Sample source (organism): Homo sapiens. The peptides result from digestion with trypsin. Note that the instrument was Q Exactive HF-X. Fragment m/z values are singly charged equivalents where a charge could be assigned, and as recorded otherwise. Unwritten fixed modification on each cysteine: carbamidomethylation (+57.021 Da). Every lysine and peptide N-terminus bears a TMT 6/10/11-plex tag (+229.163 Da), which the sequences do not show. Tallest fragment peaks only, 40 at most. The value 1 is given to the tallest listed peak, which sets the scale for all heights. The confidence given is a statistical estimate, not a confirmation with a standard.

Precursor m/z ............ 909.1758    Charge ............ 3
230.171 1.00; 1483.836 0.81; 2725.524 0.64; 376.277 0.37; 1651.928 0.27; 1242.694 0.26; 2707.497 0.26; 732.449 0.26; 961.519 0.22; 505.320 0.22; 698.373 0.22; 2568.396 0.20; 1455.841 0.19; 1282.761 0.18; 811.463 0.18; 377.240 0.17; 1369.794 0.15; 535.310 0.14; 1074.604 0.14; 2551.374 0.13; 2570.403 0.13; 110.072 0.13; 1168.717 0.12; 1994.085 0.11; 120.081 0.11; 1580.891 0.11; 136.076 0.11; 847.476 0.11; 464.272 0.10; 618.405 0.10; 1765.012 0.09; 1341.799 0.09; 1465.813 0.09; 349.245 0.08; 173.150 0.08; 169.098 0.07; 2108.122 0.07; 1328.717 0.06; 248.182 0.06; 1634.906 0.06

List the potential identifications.
FSAYIKNSNPALNDNLEK (almost certain, 99%)

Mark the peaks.
y1 at 376.28, y2 at 505.32, y3 at 618.41, y4 at 732.45, y5 at 847.48, y6 at 961.52, y7 at 1074.60, y9 at 1242.69, b1 at 377.24, b2 at 464.27, b3 at 535.31, b4 at 698.37, b5 at 811.46, b6 at 1168.72, b7 at 1282.76, b8 at 1369.79, b9 at 1483.84, b10 at 1580.89, b11 at 1651.93, b12 at 1765.01, b14 at 1994.09, b15 at 2108.12, b11-NH3 at 1634.91, a1 at 349.25, a8 at 1341.80, a9 at 1455.84, p at 2725.52, internal-PA at 169.10, F immonium at 120.08, Y immonium at 136.08, cleaved tag at 230.17

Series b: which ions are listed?
b1, b2, b3, b4, b5, b6, b7, b8, b9, b10, b11, b12, b14 and b15.

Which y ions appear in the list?
y1, y2, y3, y4, y5, y6, y7 and y9.

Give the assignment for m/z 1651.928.
The peak at m/z 1651.928 is assigned to b11, which represents the first 11 residues (FSAYIKNSNPA), charge 1+.

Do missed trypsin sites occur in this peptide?
1 skipped, after K6.